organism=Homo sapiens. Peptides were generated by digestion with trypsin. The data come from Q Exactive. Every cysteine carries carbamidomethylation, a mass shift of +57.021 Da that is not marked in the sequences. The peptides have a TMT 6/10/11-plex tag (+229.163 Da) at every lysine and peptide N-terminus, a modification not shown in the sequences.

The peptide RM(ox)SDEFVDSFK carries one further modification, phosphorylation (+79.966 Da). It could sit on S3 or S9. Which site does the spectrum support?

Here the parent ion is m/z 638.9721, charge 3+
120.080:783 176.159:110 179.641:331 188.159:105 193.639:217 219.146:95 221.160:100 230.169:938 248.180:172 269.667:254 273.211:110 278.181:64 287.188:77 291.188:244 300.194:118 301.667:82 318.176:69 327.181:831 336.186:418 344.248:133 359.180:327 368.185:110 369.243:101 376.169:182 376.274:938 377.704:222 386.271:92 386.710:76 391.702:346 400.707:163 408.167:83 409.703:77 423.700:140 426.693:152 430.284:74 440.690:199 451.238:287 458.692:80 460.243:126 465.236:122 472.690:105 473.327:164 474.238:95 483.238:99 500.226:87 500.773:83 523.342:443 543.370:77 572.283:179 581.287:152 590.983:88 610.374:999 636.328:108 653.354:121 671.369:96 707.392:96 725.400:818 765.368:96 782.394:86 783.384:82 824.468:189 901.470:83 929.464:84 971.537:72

The observation of y3 at 610.374, y4 at 725.400 and y5 at 824.468 is consistent with S3 and inconsistent with S9. The site is S3, that is, RM(ox)S(ph)DEFVDSFK.

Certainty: 99%
Assigned peaks: 610.374 is y3, 230.169 is whole tag, 376.274 is y1, 725.400 is y4, 120.080 is immonium F, 523.342 is y2, 359.180 is b4-H3PO4++, 193.639 is b1++, 824.468 is y5, 423.700 is b5-H3PO4++, 472.690 is b5++, 707.392 is y4-H2O, 386.271 is b1, 408.167 is b4++, 301.667 is b3-H3PO4++, 971.537 is y6